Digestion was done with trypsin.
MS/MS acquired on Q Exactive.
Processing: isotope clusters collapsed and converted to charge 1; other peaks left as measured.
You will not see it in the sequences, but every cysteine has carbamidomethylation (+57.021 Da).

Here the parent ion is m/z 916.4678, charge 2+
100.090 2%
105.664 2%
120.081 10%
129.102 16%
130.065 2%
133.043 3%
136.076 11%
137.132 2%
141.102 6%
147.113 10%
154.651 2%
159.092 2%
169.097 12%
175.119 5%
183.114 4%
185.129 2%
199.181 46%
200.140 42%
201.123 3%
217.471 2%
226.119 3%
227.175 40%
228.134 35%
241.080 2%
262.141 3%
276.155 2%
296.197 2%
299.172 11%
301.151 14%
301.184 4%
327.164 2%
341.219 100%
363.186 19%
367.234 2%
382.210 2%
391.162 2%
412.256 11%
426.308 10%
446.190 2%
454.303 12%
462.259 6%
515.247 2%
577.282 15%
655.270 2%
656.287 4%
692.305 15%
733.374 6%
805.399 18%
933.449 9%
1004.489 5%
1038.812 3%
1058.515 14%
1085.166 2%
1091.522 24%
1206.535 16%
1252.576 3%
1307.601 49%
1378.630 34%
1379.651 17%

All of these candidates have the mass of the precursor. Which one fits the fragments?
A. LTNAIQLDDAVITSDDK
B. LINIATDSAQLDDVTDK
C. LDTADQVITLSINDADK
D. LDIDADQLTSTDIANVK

LINIATDSAQLDDVTDK, choice B.

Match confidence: 99%
Identified fragments: 147.113 -> y1 | 262.141 -> y2 | 363.186 -> y3 | 462.259 -> y4 | 577.282 -> y5 | 692.305 -> y6 | 805.399 -> y7 | 933.449 -> y8 | 1004.489 -> y9 | 1091.522 -> y10 | 1206.535 -> y11 | 1307.601 -> y12 | 1378.630 -> y13 | 227.175 -> b2 | 341.219 -> b3 | 454.303 -> b4 | 129.102 -> y1-18 | 199.181 -> a2 | 426.308 -> a4 | 183.114 -> internal VT-18 | 185.129 -> internal IA | 200.140 -> internal IN-28 | 201.123 -> internal VT | 228.134 -> internal IN | 299.172 -> internal NIA | 412.256 -> internal INIA